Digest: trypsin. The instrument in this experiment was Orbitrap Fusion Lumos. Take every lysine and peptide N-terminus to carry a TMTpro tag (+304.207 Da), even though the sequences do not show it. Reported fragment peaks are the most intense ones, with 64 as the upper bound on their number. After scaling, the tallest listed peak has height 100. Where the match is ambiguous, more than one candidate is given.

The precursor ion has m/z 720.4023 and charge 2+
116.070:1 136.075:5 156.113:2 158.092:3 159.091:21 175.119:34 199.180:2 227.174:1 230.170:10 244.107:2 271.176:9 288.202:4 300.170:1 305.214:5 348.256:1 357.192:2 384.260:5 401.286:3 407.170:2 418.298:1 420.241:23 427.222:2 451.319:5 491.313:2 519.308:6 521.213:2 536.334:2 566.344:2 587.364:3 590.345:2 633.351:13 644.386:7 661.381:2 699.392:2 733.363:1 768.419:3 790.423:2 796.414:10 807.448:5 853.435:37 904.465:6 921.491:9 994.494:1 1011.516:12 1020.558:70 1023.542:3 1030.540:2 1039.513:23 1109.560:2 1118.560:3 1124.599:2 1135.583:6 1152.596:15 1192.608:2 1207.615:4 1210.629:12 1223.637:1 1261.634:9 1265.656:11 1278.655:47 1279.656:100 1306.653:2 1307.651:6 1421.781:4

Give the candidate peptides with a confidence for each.
DVNYGWLIR (secure)

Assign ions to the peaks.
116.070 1 unassigned
136.075 5 Y immonium
156.113 2 unassigned
158.092 3 y1-NH3
159.091 21 W immonium
175.119 34 y1
199.180 2 int LI-CO
227.174 1 int LI
230.170 10 unassigned
244.107 2 int GW
271.176 9 y2-NH3
288.202 4 y2
300.170 1 int WL
305.214 5 cleaved tag
348.256 1 unassigned
357.192 2 int GWL
384.260 5 y3-NH3
401.286 3 y3
407.170 2 int YGW
418.298 1 unassigned
420.241 23 b1
427.222 2 unassigned
451.319 5 unassigned
491.313 2 a2
519.308 6 b2
521.213 2 int NYGW
536.334 2 unassigned
566.344 2 unassigned
587.364 3 y4
590.345 2 unassigned
633.351 13 b3
644.386 7 y5
661.381 2 unassigned
699.392 2 unassigned
733.363 1 unassigned
768.419 3 a4
790.423 2 y6-NH3
796.414 10 b4
807.448 5 y6
853.435 37 b5
904.465 6 y7-NH3
921.491 9 y7
994.494 1 unassigned
1011.516 12 a6
1020.558 70 y8
1023.542 3 unassigned
1030.540 2 unassigned
1039.513 23 b6
1109.560 2 unassigned
1118.560 3 unassigned
1124.599 2 a7
1135.583 6 unassigned
1152.596 15 b7
1192.608 2 unassigned
1207.615 4 unassigned
1210.629 12 unassigned
1223.637 1 unassigned
1261.634 9 unassigned
1265.656 11 unassigned
1278.655 47 unassigned
1279.656 100 unassigned
1306.653 2 unassigned
1307.651 6 unassigned
1421.781 4 unassigned

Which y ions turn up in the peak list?
y1, y2, y3, y4, y5, y6, y7 and y8.

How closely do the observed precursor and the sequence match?
The deviation from the calculated m/z of 720.4019 is +0.5 ppm.

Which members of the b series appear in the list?
b1, b2, b3, b4, b5, b6 and b7.